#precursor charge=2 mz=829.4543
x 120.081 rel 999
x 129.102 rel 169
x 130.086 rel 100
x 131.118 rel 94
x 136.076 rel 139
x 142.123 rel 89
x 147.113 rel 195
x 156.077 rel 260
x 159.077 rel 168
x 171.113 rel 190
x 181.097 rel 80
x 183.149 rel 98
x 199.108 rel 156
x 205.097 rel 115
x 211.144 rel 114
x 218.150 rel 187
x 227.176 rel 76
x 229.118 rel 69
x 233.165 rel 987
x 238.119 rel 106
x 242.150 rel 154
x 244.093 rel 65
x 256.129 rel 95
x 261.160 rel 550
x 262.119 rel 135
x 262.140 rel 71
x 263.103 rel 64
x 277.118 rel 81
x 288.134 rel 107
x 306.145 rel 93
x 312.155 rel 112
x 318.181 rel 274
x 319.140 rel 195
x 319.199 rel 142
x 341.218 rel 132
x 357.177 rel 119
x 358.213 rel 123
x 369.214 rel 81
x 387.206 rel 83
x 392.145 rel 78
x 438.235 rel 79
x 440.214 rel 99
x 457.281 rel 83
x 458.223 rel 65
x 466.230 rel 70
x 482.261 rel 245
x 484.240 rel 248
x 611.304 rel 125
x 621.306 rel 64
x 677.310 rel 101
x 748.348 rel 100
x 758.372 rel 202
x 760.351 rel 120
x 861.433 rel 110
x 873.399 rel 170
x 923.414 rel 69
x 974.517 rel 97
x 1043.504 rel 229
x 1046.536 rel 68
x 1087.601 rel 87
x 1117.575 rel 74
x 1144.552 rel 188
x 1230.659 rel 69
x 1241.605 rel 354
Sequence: LQDTIIILASNVDDK (90%)
PTMs: none
Monoisotopic mass: 1656.8934 Da
Error: +0.4 ppm
Share of listed intensity explained: 14%
Source protein: Alanine--tRNA ligase (alaS, P67010)
Precursor neutral mass: 1656.894 Da
Assigned peaks: 147.113 = y1; 262.140 = y2; 677.310 = y6; 748.348 = y7; 861.433 = y8; 974.517 = y9; 1087.601 = y10; 242.150 = b2; 357.177 = b3; 458.223 = b4; 129.102 = y1-H2O; 130.086 = y1-NH3; 440.214 = b4-H2O

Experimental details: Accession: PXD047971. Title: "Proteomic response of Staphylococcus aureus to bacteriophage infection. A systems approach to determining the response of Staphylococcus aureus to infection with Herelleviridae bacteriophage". The sample material stems from Staphylococcus aureus. Experimental condition: strain: SA191REV (sequence type 239); material: cells; medium: LB. Protease: trypsin. MS used: Q Exactive HF.